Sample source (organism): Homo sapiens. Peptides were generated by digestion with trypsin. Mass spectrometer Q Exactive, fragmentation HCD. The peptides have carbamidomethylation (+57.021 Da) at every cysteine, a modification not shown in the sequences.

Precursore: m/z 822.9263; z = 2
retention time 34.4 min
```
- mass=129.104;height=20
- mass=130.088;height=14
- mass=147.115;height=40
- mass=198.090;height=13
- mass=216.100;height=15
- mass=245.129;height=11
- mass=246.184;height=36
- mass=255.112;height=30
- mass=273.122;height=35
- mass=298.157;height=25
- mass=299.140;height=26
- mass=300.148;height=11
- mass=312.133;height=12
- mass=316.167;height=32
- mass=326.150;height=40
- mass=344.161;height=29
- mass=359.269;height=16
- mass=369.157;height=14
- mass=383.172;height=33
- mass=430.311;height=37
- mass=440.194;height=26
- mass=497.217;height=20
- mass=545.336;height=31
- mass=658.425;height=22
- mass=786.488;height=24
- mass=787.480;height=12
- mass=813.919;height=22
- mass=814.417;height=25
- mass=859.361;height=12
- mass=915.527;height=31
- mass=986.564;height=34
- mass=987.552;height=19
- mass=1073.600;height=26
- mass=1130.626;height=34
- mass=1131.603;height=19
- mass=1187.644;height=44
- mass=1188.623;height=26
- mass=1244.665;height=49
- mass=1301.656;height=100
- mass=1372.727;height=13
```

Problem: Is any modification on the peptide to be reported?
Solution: No, none to report.

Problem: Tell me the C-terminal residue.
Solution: Lysine (K)

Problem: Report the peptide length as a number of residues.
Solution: The peptide is 19 residues long.

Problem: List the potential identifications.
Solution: AGSGAGGGGSAEQLDALVK
Chance of being right: 99%

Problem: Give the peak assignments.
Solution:
mz,ion
147.115,y1
246.184,y2
359.269,y3
430.311,y4
545.336,y5
658.425,y6
786.488,y7
915.527,y8
986.564,y9
1073.600,y10
1130.626,y11
1187.644,y12
1244.665,y13
1372.727,y15
216.100,b3
273.122,b4
344.161,b5
859.361,b12
129.104,y1-18
130.088,y1-17
198.090,b3-18
255.112,b4-18
326.150,b5-18
383.172,b6-18
440.194,b7-18
497.217,b8-18
245.129,a4
316.167,a5
813.919,precursor-18(2+)
814.417,precursor-17(2+)

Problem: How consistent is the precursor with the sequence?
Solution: Calculation gives m/z 822.9130, hence an error of +16.1 ppm.

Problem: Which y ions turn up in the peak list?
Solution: y1, y2, y3, y4, y5, y6, y7, y8, y9, y10, y11, y12, y13 and y15.